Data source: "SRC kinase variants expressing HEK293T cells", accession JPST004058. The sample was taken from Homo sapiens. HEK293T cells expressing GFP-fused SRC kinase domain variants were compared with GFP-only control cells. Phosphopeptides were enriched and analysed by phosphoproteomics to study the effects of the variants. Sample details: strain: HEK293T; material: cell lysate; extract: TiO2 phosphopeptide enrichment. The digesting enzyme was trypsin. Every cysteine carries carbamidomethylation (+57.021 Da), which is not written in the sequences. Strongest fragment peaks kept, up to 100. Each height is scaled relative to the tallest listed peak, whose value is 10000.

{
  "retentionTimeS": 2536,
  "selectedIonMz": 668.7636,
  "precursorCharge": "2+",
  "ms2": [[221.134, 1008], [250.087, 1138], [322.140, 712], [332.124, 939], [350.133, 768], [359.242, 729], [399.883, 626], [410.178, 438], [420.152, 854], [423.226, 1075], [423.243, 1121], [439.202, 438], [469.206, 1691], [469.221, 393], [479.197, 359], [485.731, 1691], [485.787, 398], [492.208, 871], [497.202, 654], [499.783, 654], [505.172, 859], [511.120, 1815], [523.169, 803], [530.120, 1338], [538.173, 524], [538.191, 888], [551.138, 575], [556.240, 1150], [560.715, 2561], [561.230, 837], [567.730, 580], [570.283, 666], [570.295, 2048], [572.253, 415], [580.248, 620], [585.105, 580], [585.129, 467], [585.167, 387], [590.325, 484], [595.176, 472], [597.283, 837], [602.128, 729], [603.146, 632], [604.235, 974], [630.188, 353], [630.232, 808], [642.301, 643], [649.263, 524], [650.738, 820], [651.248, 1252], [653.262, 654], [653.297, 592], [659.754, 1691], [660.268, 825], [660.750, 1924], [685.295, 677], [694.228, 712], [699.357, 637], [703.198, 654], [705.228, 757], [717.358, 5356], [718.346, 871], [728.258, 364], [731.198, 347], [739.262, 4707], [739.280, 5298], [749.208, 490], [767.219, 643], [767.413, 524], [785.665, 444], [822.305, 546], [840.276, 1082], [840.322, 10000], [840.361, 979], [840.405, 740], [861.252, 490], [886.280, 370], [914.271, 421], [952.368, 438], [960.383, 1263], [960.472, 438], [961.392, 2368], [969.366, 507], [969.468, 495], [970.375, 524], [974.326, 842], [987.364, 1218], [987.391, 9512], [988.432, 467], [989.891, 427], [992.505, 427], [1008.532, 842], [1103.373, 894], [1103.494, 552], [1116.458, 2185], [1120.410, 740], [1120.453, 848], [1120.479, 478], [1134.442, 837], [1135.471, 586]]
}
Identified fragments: 505.172 (y3 +Y[+79.9663]DK) | 739.262 (y5 +SF) | 840.322 (y6 +T) | 987.391 (y7 +F) | 1134.442 (y8 +F) | 567.730 (y8++) | 350.133 (b3 +SDF) | 497.202 (b4 +F) | 685.295 (b6 +TS) | 822.305 (y6-H2O) | 969.366 (y7-H2O) | 970.375 (y7-NH3) | 1116.458 (y8-H2O) | 332.124 (b3-H2O) | 479.197 (b4-H2O) | 580.248 (b5-H2O) | 322.140 (a3) | 469.206 (a4) | 659.754 (precursor-H2O++)
Interpretation: SDFFTSFY[+79.9663]DK
Match probability: 99%
Competing matches: none
Molecular formula: C60H78N11O22P
Calculated mass: 1335.5061 Da
Error: +4.9 ppm
Intensity explained: 34%
Cleavages seen: 6 of 9
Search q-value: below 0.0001
Taxon: Homo sapiens
Stretches of unproven order: S1-D2, Y8-K10